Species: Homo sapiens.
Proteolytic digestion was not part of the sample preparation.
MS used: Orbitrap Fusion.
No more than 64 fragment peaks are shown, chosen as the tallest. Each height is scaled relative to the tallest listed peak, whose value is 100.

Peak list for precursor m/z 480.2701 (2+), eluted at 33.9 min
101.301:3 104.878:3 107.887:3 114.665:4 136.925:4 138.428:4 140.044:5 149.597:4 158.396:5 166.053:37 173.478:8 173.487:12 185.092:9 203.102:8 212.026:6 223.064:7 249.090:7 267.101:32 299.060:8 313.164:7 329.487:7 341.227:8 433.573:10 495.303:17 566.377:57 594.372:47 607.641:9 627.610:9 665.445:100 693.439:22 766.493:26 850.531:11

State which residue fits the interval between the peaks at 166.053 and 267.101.
The difference is 101.048, which corresponds to threonine (T), residue mass 101.048.

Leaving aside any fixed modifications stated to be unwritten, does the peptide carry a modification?
Yes, it bears oxidation on M9.

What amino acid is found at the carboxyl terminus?
It is methionine (M).

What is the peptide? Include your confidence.
- RIAPGVVTM[Oxidation] (confidence 99%)

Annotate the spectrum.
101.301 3 ?
104.878 3 ?
107.887 3 ?
114.665 4 ?
136.925 4 ?
138.428 4 ?
140.044 5 ?
149.597 4 ?
158.396 5 ?
166.053 37 y1
173.478 8 ?
173.487 12 ?
185.092 9 ?
203.102 8 y2-CH4SO
212.026 6 ?
223.064 7 ?
249.090 7 y2-H2O
267.101 32 y2
299.060 8 ?
313.164 7 ?
329.487 7 ?
341.227 8 b3
433.573 10 ?
495.303 17 b5
566.377 57 a6
594.372 47 b6
607.641 9 ?
627.610 9 ?
665.445 100 a7
693.439 22 b7
766.493 26 ?
850.531 11 ?

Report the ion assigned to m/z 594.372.
m/z 594.372 is labelled b6, which refers to the first 6 residues (RIAPGV), charge 1+.

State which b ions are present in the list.
b3, b5, b6 and b7.

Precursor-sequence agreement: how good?
The deviation from the calculated m/z of 480.2708 is -1.4 ppm.